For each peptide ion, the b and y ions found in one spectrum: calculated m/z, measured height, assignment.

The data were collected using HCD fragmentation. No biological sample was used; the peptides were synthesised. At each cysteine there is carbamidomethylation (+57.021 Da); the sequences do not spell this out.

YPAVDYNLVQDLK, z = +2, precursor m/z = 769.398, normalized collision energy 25
- 147.113[83] y1
- 260.197[250] y2
- 261.123[250] b2
- 332.160[333] b3
- 431.229[250] b4
- 503.282[166] y4
- 546.256[166] b5
- 602.351[83] y5
- 687.867[999] y12++
- 829.478[166] y7
- 992.541[250] y8
- 1035.515[83] b9
- 1107.568[666] y9
- 1206.636[250] y10
- 1277.674[333] y11

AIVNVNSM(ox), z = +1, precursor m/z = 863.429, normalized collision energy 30
- 166.053[213] y1
- 185.128[427] b2
- 253.085[539] y2
- 284.197[404] b3
- 367.128[573] y3
- 398.240[999] b4
- 466.197[225] y4
- 497.308[707] b5
- 580.240[202] y5
- 611.351[90] b6
- 679.308[67] y6
- 698.383[90] b7

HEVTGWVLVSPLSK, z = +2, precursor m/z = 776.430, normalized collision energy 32
- 147.113[340] y1
- 234.145[490] y2
- 267.109[999] b2
- 366.177[320] b3
- 444.282[679] y4
- 531.314[709] y5
- 630.382[250] y6
- 743.466[260] y7
- 809.394[480] b7
- 842.535[290] y8
- 922.478[400] b8
- 1021.547[500] b9
- 1085.635[440] y10
- 1186.683[440] y11
- 1285.751[470] y12
- 1414.794[330] y13

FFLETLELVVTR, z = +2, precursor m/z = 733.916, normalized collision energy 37
- 175.119[300] y1
- 276.167[150] y2
- 295.144[999] b2
- 375.235[250] y3
- 408.228[110] b3
- 474.303[250] y4
- 537.271[30] b4
- 587.388[490] y5
- 638.318[10] b5
- 716.430[549] y6
- 829.514[440] y7
- 930.562[839] y8
- 1059.604[719] y9
- 1172.688[679] y10
- 1319.757[40] y11